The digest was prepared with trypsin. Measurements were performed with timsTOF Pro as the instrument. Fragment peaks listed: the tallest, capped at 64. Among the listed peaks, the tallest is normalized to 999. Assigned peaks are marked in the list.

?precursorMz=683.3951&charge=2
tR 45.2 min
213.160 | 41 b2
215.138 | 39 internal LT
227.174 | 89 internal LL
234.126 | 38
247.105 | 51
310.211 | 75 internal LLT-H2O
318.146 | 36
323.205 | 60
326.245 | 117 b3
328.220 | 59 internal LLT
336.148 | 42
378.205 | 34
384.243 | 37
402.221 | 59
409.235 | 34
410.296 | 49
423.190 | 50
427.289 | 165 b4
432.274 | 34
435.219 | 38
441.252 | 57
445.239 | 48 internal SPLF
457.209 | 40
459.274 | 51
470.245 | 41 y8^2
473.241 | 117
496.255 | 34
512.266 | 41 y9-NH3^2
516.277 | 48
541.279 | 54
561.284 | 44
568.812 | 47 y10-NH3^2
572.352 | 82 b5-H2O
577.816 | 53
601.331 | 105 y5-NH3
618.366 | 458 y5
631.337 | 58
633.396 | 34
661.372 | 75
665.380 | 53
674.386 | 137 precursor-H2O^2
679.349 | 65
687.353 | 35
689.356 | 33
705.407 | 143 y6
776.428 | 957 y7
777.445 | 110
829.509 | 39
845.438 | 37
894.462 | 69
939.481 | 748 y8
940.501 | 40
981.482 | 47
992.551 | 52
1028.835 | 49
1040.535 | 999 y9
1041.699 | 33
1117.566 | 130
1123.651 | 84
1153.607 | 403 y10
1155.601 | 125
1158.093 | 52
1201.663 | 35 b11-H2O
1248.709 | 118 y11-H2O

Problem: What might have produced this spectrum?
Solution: VLLTYASPLFNK
Est. probability: 0.99

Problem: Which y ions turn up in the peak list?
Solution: y5, y6, y7, y8, y9 and y10.

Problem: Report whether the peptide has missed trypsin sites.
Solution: Missed cleavages: none.

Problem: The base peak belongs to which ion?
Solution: The ion y9 gives the peak at m/z 1040.535; it corresponds to the last 9 residues (TYASPLFNK), charge 1+.